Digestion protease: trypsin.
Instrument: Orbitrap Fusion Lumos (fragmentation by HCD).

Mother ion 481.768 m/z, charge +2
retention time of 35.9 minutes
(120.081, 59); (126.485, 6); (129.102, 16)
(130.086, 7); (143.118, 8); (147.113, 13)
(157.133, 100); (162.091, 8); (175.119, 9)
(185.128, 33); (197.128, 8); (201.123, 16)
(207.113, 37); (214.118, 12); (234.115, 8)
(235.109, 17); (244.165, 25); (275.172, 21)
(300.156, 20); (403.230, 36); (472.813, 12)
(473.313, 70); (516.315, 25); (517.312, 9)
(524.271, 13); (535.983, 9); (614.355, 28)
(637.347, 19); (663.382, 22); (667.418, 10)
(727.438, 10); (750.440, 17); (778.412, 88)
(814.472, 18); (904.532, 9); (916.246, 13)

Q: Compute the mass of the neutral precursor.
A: The value is 961.521 Da, the product of (m/z − 1.00728) and 2.

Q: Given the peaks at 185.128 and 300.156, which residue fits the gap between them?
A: Difference 115.028, in line with aspartate (D) (residue mass 115.027).

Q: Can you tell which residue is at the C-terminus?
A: Lysine, i.e. K.

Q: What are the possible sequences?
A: ALDFLGAGAK
Confidence: 0.99

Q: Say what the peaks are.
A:
157.133	a2
778.412	y8
120.081	F immonium
403.230	y5
185.128	b2
516.315	y6
663.382	y7
275.172	y3
300.156	b3
129.102	y1-H2O
201.123	y2-NH3
147.113	y1
130.086	y1-NH3

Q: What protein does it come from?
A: F7F22.1 (Q9SHN9), residues 157 to 166; number of other genes with the same peptide: 4.

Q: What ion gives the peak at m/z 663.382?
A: m/z 663.382: y7, the last 7 residues (FLGAGAK), charge 1+.

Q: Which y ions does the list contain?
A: y1, y3, y5, y6, y7 and y8.